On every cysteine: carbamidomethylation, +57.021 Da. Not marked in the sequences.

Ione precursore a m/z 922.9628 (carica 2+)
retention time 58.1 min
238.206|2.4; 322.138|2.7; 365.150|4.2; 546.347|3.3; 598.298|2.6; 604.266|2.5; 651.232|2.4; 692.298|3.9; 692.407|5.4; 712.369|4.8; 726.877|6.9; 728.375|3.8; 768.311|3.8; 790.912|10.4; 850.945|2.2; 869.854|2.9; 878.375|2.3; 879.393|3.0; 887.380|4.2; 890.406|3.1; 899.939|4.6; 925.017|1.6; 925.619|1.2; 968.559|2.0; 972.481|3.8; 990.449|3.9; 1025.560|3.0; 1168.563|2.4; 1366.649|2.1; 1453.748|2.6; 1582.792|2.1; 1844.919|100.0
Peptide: TYGAPDSQGIYFELRK 0.99
Modifications: none; Molecular formula: C84H125N21O26; Share of listed intensity explained: 67%; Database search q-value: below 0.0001; Organism: Flavobacterium johnsoniae; Measured neutral mass: 1843.911 Da; Residues the ladder does not order: T1-Y2, P5-S7, F12-K16
Peaks accounted for: 1844.919 prec+ | 790.912 y14++ | 726.877 y12++ | 692.407 y5+ | 990.449 b10+ | 692.298 b7+ | 1025.560 y8+ | 322.138 b3+ | 968.559 y7+

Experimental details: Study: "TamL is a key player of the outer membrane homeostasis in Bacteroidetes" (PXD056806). Species of origin: Flavobacterium johnsoniae. The study asks what the TamA-like lipoprotein TamL does in the Bacteroidota Flavobacterium johnsoniae, using an IPTG-controlled TamL depletion strain. Cells were grown with IPTG (TamL expressed) or without it (TamL depleted), and outer membrane fractions and outer membrane vesicles were compared by label-free proteomics, with lipidomics and pull-downs as further analyses. Recorded for this sample: medium: CYE medium. The digestion used trypsin. Instrument = timsTOF Pro.